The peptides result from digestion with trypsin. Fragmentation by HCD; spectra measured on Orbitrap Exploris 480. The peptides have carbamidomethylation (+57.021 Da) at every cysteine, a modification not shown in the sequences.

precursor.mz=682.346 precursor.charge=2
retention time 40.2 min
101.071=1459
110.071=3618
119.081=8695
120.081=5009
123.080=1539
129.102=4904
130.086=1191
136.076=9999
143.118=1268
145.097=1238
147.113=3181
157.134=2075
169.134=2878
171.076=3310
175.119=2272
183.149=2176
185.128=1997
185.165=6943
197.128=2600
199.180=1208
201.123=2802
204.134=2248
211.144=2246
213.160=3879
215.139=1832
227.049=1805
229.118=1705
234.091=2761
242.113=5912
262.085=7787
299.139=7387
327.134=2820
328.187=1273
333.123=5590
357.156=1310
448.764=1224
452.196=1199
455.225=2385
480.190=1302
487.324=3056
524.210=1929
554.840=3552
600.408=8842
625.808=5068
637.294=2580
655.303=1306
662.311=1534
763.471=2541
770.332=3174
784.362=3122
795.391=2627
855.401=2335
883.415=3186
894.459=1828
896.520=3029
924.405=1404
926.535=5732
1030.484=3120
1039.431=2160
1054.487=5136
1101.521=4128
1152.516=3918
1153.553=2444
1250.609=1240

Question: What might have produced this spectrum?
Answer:
* IPVCVAYEIDGK [90%]

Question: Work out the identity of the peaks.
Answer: 147.113 is y1 | 204.134 is y2 | 795.391 is y7 | 894.459 is y8 | 1054.487 is y9 | 1153.553 is y10 | 1250.609 is y11 | 625.808 is y11(2+) | 211.144 is b2 | 129.102 is y1-18 | 130.086 is y1-17 | 183.149 is a2 | 136.076 is imm(Y)

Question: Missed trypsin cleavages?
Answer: Zero.